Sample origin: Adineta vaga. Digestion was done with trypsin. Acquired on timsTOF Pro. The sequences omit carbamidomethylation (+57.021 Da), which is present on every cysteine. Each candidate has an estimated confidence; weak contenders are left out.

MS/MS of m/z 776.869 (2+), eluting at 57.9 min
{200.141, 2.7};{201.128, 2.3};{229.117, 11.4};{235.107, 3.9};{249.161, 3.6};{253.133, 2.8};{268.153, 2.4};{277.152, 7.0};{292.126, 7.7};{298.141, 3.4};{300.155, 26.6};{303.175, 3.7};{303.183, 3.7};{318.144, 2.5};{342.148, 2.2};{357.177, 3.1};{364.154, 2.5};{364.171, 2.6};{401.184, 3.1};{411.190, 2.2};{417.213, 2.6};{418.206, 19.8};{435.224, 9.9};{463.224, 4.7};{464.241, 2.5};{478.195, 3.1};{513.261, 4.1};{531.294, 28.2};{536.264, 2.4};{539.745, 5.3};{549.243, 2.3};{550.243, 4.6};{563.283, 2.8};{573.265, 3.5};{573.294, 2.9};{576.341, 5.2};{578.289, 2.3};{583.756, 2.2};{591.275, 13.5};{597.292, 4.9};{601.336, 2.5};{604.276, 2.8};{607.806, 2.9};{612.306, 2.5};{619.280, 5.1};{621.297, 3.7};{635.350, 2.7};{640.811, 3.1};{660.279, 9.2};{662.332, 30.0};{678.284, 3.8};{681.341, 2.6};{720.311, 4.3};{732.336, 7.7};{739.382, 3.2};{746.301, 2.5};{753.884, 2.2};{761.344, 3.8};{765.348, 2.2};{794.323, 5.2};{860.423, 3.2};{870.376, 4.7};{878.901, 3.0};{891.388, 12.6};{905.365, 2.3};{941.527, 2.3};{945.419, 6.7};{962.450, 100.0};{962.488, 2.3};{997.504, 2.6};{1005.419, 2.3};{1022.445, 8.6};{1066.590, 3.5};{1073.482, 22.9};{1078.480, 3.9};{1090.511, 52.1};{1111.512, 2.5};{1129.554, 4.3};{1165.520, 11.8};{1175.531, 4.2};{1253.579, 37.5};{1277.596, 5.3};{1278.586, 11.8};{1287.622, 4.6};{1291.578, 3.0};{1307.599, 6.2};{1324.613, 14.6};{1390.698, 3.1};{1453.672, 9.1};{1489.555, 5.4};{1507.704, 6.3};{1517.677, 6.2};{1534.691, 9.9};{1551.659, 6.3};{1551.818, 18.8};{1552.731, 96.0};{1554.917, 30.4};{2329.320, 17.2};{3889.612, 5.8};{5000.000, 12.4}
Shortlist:
1. VEAYQWNMLDQR [confident, 99%]
Modifications: none; Theoretical neutral mass: 1551.7140 Da; Intensity explained: 60%; Residues whose order the peaks leave open: W6-N7, Q11-R12
Assigned peaks: 229.12 b2, 235.11 internal-AY, 300.16 b3, 303.18 y2, 357.18 internal-LDQ, 401.18 y3-NH3, 418.21 y3, 435.22 a4, 463.22 b4, 531.29 y4, 549.24 internal-AYQW, 563.28 a5, 573.27 b5-H2O, 591.28 b5, 662.33 y5, 891.39 b7, 945.42 y7-NH3, 962.45 y7, 1005.42 b8-NH3, 1022.45 b8, 1073.48 y8-NH3, 1090.51 y8, 1253.58 y9, 1307.60 y10-NH3, 1324.61 y10, 1453.67 y11, 1552.73 precursor